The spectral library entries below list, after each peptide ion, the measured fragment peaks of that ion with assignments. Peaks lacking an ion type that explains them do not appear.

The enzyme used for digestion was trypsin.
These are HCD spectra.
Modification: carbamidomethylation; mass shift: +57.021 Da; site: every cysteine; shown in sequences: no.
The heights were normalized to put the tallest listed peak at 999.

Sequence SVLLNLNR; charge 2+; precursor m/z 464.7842
<pre>
159.113 (999) a2
742.458 (795) y6
629.375 (524) y5
516.290 (493) y4
187.108 (407) b2
199.181 (261) internal-LL-CO
200.140 (171) internal-LN-CO
175.120 (125) y1
227.176 (115) internal-LL
300.194 (108) b3
228.135 (84) internal-LN
402.247 (74) y3
499.263 (69) y4-NH3
272.137 (43) y2-NH3
341.221 (40) internal-LLN
112.087 (33) imm. R-NH3
289.161 (32) y2
725.430 (30) y6-NH3
169.098 (28) b2-H2O
612.349 (26) y5-NH3
</pre>
Estimated confidence: firm

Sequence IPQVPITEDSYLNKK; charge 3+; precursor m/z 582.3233
<pre>
325.187 (999) internal-PQV
654.351 (963) y11²⁺
1307.688 (703) y11
867.458 (644) y7
544.960 (595) y14³⁺ M+1
1097.544 (587) y9
183.149 (540) a2
752.433 (431) y6
438.270 (384) b4
544.628 (357) y14³⁺
535.325 (348) b5
996.504 (332) y8
502.337 (298) y4
339.202 (268) b3
211.144 (229) b2
703.880 (226) y12²⁺
389.254 (175) y3
648.412 (166) b6
665.404 (163) y5
422.242 (161) internal-PQVP
434.236 (160) y7²⁺
556.262 (147) internal-PITED
275.209 (136) y2
346.128 (133) internal-TED
</pre>
Estimated confidence: firm

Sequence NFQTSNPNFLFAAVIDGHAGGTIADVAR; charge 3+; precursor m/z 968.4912
<pre>
1106.587 (999) y22²⁺
234.124 (906) a2
1239.611 (879) y13
1352.706 (867) y14
1124.579 (822) y12
390.178 (784) b3
1740.932 (608) y18
930.503 (603) y10
1107.568 (596) y12-NH3
859.466 (562) y9
1451.762 (537) y15
1522.790 (508) y16
212.104 (504) internal-NP
262.120 (472) b2
359.171 (446) internal-PNF
345.224 (420) y3
1593.815 (397) y17
230.115 (321) internal-QT
1207.139 (295) y24²⁺
472.253 (291) internal-PNFL
531.290 (281) y5
797.421 (256) y17²⁺
927.498 (245) y19²⁺
491.228 (225) b4
870.958 (209) y18²⁺
1853.975 (209) y19
276.137 (206) internal-FQ
1257.643 (194) y25²⁺
1098.080 (193) y22-NH3²⁺
676.844 (187) y14²⁺
620.318 (186) y13²⁺
1067.567 (181) y11
1001.041 (179) y20²⁺
690.359 (177) internal-PNFLFA
560.243 (171) b5-H2O
373.154 (147) b3-NH3
473.207 (146) b4-H2O
261.158 (145) internal-FL
578.251 (143) b5
372.163 (141) b3-H2O
</pre>
Estimated confidence: firm

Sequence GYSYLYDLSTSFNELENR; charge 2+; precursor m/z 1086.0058
<pre>
1587.737 (999) y13
1196.559 (911) y10
1424.680 (819) y12
1309.649 (695) y11
1109.522 (495) y9
1008.472 (473) y8
921.444 (391) y7
290.116 (332) b3-H2O
308.127 (324) b3
1700.844 (282) y14
193.098 (260) a2
175.120 (216) y1
453.183 (198) b4-H2O
289.161 (172) y2
392.181 (165) internal-LYD
418.205 (156) y3
</pre>
Estimated confidence: firm

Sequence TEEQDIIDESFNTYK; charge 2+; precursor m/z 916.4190
<pre>
1116.527 (999) y9
231.098 (820) b2
1003.440 (797) y8
203.104 (557) a2
1344.645 (414) y11
355.127 (411) internal-EQD-H2O
603.227 (348) b5
1229.614 (304) y10
373.136 (289) internal-EQD
888.412 (277) y7
360.141 (252) b3
240.099 (237) internal-EQ-H2O
759.369 (236) y6
525.268 (227) y4
411.223 (207) y3
258.110 (189) internal-EQ
672.338 (173) y5
357.179 (160) internal-QDI
1472.688 (150) y12
698.296 (146) b6-H2O
213.087 (112) b2-H2O
310.179 (100) y2
342.128 (94) b3-H2O
216.099 (90) internal-NT
245.077 (89) internal-DE
586.206 (83) b5-NH3
</pre>
Estimated confidence: firm